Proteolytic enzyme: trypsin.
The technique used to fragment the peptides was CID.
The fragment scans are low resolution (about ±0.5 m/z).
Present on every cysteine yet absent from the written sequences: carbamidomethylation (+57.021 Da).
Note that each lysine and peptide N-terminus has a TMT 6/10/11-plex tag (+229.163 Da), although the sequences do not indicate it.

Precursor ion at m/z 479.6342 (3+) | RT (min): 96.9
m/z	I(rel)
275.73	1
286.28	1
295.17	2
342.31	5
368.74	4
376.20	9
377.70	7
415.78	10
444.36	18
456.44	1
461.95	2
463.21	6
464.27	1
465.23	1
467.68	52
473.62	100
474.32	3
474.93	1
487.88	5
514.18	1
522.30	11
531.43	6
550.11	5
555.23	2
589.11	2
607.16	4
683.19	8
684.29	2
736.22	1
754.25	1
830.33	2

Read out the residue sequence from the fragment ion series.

A precursor at m/z 479.6342 with charge 3+ means a neutral mass of 1435.881 Da.

y ions in order from the C-terminus, measured from water plus a proton (19.018):
y1 376.20: +357.18 = K(+229.16)
y2 463.21: +87.01 = S
y3 550.11: +86.90 = S
y4 607.16: +57.05 = G
y5 754.25: +147.09 = F
Gap between the last y ion and the whole peptide (MH+): 682.64 = an unassigned stretch

b ladder from the N-terminus, baseline proton = 1.007:
b 555.23: +554.22 = an unassigned stretch
b 683.19: +127.96 = Q
b 830.33: +147.14 = F

The steps fix (554.22 Da)QFGSSK, where a mass stands for residues that they leave open.

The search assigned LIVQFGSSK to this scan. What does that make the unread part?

Gap 554.22 -> (+229.16)-LIV (554.399)
Its calculated mass is 1435.880 Da, and the precursor gives 1435.881.

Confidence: 99%
Identified fragments:
376.20,y1
463.21,y2
550.11,y3
607.16,y4
754.25,y5
377.70,y5++
555.23,b3
683.19,b4
342.31,b4++
830.33,b5
415.78,b5++
444.36,b6++
487.88,b7++
531.43,b8++
295.17,y4-H2O++
522.30,b8-H2O++
473.62,precursor-H2O+++
464.27,y2 isotope
684.29,b4 isotope